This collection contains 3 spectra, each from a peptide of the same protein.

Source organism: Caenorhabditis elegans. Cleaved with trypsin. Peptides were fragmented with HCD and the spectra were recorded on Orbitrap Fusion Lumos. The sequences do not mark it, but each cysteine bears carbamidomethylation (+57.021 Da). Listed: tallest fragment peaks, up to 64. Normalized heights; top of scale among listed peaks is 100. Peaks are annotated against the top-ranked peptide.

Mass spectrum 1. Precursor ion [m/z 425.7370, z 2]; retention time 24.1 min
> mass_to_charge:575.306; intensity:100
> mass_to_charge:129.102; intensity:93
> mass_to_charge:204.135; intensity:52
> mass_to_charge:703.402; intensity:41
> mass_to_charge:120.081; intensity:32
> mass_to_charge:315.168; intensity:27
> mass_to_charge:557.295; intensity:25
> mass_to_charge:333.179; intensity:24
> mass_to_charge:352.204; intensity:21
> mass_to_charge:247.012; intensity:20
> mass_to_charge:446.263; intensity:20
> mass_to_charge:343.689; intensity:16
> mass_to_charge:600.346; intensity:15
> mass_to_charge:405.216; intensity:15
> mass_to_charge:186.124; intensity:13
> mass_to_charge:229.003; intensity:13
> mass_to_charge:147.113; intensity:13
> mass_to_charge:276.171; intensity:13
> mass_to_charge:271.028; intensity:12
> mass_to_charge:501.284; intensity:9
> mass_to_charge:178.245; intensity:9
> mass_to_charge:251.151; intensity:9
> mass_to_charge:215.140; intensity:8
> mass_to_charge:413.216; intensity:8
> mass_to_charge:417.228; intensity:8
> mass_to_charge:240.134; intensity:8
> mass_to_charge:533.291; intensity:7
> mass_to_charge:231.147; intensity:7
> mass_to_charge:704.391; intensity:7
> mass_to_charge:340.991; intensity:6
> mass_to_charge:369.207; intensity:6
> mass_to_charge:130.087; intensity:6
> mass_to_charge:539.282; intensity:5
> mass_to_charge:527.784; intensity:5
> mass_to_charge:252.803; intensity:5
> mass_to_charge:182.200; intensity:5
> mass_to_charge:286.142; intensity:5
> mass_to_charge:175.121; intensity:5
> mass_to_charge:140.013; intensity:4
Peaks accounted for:
mz,ion
147.113,y1 +K
204.135,y2 +G
333.179,y3 +E
446.263,y4 +I
575.306,y5 +E
703.402,y6 +K
352.204,y6²⁺
276.171,b2 +FK
405.216,b3 +E
129.102,y1-H2O
130.087,y1-NH3
186.124,y2-H2O
315.168,y3-H2O
557.295,y5-H2O
343.689,y6-NH3²⁺
417.228,prec-NH3²⁺
120.081,immonium F
What it could be:
- FKEIEGK (near certain, 99%)

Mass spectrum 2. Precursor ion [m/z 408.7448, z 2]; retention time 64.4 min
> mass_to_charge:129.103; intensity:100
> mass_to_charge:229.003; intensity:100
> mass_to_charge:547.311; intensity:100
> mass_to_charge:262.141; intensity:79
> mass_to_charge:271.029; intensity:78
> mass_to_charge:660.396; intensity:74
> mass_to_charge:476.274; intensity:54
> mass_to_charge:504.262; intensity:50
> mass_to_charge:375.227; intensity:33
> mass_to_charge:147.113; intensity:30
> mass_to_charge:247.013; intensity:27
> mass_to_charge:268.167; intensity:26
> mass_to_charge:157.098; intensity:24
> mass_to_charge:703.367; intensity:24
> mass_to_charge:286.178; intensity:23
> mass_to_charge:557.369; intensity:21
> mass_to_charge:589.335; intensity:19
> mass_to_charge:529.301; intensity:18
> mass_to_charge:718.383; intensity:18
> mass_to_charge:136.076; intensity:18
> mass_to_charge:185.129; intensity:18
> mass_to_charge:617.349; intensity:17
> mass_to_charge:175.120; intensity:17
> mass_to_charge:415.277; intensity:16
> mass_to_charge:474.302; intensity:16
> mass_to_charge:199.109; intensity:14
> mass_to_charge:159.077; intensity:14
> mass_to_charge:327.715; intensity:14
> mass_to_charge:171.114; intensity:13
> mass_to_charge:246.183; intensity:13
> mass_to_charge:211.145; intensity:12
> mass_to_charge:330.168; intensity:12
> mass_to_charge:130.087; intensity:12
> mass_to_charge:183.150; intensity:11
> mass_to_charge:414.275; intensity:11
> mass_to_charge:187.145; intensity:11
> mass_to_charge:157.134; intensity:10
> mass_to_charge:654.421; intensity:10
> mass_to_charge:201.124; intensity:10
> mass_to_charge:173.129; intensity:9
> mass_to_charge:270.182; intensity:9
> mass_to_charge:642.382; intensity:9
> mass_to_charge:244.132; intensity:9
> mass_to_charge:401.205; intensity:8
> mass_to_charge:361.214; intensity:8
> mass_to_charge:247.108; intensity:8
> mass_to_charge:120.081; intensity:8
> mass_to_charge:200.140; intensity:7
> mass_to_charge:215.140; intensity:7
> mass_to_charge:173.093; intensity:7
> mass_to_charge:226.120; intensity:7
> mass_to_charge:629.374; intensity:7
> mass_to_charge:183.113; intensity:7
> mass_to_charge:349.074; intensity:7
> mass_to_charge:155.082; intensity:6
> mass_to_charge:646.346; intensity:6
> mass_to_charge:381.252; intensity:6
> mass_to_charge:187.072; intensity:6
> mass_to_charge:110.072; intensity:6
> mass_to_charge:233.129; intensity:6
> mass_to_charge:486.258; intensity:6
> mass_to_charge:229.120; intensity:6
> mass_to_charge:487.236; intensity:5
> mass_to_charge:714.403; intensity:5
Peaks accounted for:
mz,ion
147.113,y1 +K
262.141,y2 +D
375.227,y3 +I
476.274,y4 +T
547.311,y5 +A
660.396,y6 +I
157.098,b2 +GV
270.182,b3 +I
130.087,y1-NH3
244.132,y2-H2O
529.301,y5-H2O
642.382,y6-H2O
129.103,a2
155.082,internal-AT-H2O
157.134,internal-IA-CO
173.093,internal-AT
185.129,internal-IA
187.145,internal-TI-CO
201.124,internal-ID-CO
215.140,internal-TI
229.120,internal-ID
268.167,internal-IAT-H2O
286.178,internal-IAT
330.168,internal-TID
401.205,internal-ATID
What it could be:
- GVIATIDK (near certain, 99%)

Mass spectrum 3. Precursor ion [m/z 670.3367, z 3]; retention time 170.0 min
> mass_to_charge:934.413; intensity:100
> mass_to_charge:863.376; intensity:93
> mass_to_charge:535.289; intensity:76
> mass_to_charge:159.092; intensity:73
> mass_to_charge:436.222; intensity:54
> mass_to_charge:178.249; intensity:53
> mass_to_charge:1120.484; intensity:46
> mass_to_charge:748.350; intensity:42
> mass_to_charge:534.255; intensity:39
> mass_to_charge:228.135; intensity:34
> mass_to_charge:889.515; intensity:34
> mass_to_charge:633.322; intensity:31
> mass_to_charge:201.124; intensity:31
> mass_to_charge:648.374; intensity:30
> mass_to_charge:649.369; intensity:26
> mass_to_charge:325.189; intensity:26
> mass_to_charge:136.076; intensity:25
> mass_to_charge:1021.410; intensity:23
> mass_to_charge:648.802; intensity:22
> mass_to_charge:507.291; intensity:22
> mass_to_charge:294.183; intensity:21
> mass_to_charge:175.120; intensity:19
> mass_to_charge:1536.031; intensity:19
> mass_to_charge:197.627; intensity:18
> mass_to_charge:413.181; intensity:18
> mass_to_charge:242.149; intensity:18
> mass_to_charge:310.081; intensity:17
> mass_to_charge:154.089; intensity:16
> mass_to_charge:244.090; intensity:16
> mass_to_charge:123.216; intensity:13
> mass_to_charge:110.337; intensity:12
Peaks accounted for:
mz,ion
175.120,y1 +R
534.255,y4 +ETE
633.322,y5 +V
748.350,y6 +D
863.376,y7 +D
934.413,y8 +A
1120.484,y9 +W
436.222,b4
535.289,b5 +V
648.374,b6 +L
889.515,b8 +QI
507.291,a5
228.135,internal-VQ
242.149,internal-LQ
325.189,internal-PVQ
159.092,immonium W
What it could be:
- (pyro)-QPVQVLQIWADDVETER (near certain, 99%)

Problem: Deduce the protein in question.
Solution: Tr-type G domain-containing protein (erfa-3, O45622).

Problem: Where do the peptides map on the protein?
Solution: FKEIEGK (269-275), QPVQVLQIWADDVETER (377-393), GVIATIDK (465-472).

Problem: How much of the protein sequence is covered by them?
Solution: 32 of 532 amino acid residues (6%).